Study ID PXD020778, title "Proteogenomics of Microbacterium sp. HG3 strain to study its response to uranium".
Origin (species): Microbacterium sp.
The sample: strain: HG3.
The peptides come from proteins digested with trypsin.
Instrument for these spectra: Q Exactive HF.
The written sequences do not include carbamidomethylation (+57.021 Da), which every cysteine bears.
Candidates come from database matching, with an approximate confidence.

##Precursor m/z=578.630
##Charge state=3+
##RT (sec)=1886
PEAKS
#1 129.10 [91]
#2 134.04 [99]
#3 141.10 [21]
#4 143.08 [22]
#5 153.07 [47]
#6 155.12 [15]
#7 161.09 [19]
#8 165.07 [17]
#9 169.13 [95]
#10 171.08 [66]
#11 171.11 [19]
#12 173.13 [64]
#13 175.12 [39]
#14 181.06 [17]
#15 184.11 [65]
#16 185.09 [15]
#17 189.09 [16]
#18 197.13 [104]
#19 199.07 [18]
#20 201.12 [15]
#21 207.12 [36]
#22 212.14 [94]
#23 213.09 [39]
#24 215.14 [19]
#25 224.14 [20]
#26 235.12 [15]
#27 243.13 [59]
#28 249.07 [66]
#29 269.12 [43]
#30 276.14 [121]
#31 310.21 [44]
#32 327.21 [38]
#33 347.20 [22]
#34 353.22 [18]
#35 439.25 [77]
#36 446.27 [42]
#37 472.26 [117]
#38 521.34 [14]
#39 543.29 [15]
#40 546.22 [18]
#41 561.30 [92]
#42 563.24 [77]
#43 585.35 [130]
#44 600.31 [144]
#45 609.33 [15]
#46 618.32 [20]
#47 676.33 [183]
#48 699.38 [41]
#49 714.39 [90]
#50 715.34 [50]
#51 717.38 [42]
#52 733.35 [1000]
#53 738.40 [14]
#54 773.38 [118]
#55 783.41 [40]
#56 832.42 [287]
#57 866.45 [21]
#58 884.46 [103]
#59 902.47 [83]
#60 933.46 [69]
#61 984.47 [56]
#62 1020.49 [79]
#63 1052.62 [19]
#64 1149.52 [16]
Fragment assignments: 134.04 (y1 +D) | 249.07 (y2 +D) | 563.24 (y5 +RGT) | 676.33 (y6 +I) | 733.35 (y7 +G) | 832.42 (y8 +V) | 933.46 (y9 +T) | 1020.49 (y10 +S) | 276.14 (b2 +M[+15.9949]K) | 472.26 (b4 +PV) | 585.35 (b5 +I) | 714.39 (b6 +E) | 902.47 (b8 +ST) | 546.22 (y5-NH3) | 715.34 (y7-H2O) | 212.14 (b2-CH4SO) | 521.34 (b5-CH4SO) | 783.41 (b7-H2O) | 884.46 (b8-H2O) | 161.09 (internal ST-CO) | 169.13 (internal PV-CO) | 171.08 (internal ST-H2O) | 171.11 (internal GI) | 173.13 (internal TV-CO) | 189.09 (internal ST) | 197.13 (internal PV) | 201.12 (internal TV) | 215.14 (internal IE-CO) | 243.13 (internal IE) | 310.21 (internal PVI) | 327.21 (internal GIR) | 439.25 (internal PVIE)
What it could be: {"M[+15.9949]KPVIESTVGIRGTDD": 0.99}
PTMs: oxidation on M1 | Chemical formula: C72H124N20O27S | Calculated mass: 1732.8666 Da | Matched intensity: 73% | Bond coverage: 11 of 15 | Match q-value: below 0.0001 | Order taken from the database: M1-K2, P3-V4, R12-T14